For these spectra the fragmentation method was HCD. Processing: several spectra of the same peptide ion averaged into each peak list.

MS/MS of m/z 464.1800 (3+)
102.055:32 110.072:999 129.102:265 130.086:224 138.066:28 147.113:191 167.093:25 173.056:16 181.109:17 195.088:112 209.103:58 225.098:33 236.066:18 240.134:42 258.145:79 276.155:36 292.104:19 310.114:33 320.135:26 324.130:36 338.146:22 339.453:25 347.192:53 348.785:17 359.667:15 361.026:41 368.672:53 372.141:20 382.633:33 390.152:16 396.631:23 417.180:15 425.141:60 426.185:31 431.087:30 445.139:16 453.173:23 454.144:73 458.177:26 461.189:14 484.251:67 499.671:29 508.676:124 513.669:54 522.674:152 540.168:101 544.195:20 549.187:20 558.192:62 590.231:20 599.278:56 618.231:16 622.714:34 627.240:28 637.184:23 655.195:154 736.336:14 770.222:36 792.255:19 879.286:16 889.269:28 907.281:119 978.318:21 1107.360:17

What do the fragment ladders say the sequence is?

The precursor at m/z 464.1800, charge 3+, has a neutral mass of 1389.518 Da.

We read the y series from the C-terminus, starting from water plus a proton (19.018):
y1 147.113: +128.095 = K
y2 276.155: +129.042 = E
y3 347.192: +71.037 = A
y4 484.251: +137.059 = H
y5 599.278: +115.027 = D
y6 736.336: +137.058 = H
Spacing between the final y ion and MH+: 654.19 = residues not identified by this step

b ladder, starting at 1.007 for a proton, read from the N-terminus:
b2 195.088: +194.081 = a mass that would fit G + H
b3 310.114: +115.026 = D
b4 425.141: +115.027 = D
b5 540.168: +115.027 = D
b6 655.195: +115.027 = D
b7 792.255: +137.060 = H
b8 907.281: +115.026 = D

The steps fix {194.081}DDDDHDHAEK, where a mass stands for residues that they leave open.

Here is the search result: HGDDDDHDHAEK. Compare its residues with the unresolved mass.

The gap of 194.081 is HG, calculated 194.080.
Its calculated mass is 1389.518 Da, and the precursor gives 1389.518.

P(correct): 99%
Assignments:
147.113,y1
276.155,y2
347.192,y3
484.251,y4
599.278,y5
736.336,y6
368.672,y6++
426.185,y7++
627.240,y11++
195.088,b2
310.114,b3
425.141,b4
540.168,b5
655.195,b6
792.255,b7
396.631,b7++
907.281,b8
454.144,b8++
522.674,b9++
558.192,b10++
622.714,b11++
129.102,y1-H2O
130.086,y1-NH3
258.145,y2-H2O
359.667,y6-H2O++
417.180,y7-H2O++
618.231,y11-H2O++
292.104,b3-H2O
637.184,b6-H2O
889.269,b8-H2O
445.139,b8-H2O++
513.669,b9-H2O++
549.187,b10-H2O++
167.093,a2
879.286,a8
458.177,prec-H2O+++
173.056,internal GD
181.109,internal HA-CO
209.103,internal HA
320.135,internal HAE-H2O
324.130,internal DHA
338.146,internal HAE
390.152,internal HDH
453.173,internal DHAE
461.189,internal HDHA
102.055,imm(E)
110.072,imm(H)